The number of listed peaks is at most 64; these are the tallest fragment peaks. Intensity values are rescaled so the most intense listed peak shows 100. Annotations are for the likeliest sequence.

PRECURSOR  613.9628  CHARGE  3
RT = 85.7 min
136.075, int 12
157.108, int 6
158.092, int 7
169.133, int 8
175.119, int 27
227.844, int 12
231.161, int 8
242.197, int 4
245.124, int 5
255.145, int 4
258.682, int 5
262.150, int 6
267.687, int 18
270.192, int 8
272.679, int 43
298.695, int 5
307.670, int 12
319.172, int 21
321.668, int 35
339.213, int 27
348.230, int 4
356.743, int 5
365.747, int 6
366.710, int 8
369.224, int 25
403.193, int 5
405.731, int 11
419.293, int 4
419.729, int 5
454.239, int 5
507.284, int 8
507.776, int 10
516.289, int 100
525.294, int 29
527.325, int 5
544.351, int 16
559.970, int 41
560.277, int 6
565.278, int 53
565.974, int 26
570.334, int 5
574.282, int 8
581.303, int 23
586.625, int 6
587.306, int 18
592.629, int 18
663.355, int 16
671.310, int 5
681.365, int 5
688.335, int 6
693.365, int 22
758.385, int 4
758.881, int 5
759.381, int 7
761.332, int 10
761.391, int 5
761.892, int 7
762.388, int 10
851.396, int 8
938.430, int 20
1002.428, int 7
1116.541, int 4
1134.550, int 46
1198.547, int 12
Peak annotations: 175.119 [y1], 262.150 [y2], 1002.428 [y8], 1198.547 [y10], 231.161 [b1++], 321.668 [b2++], 419.729 [b4++], 157.108 [y1-H2O], 158.092 [y1-NH3], 245.124 [y2-NH3], 560.277 [y5-CH4SO], 688.335 [y6-CH4SO], 851.396 [y7-CH4SO], 938.430 [y8-CH4SO], 1134.550 [y10-CH4SO], 544.351 [b2-H3PO4], 272.679 [b2-H3PO4++], 454.239 [b5-H2O++], 581.303 [precursor-H3PO4+++], 592.629 [precursor-CH4SO+++], 136.075 [Imm-Y]
Candidate sequences: {"[+304.2071]-RT[+79.9663]PVSYQNTM[+15.9949]SR": "probable, 90%"}
Modified residues: a TMTpro tag on the N-terminus, phosphorylation on T2 and oxidation on M10; Molecular formula: C67[13C]7H124N21[15N]2O27PS; Theoretical neutral mass: 1838.8671 Da; Precursor mass error: -0.3 ppm; Explained intensity: 35%; Species: Homo sapiens; Neutral mass: 1838.867 Da

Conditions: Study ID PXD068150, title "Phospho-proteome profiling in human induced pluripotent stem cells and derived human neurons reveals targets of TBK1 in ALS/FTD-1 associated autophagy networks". The sample comes from Homo sapiens. Conditions of this sample: method: TMTpro 18-plex, Orbitrap HCD MS2. Digestion protease: trypsin. Tandem mass spectra were obtained by HCD.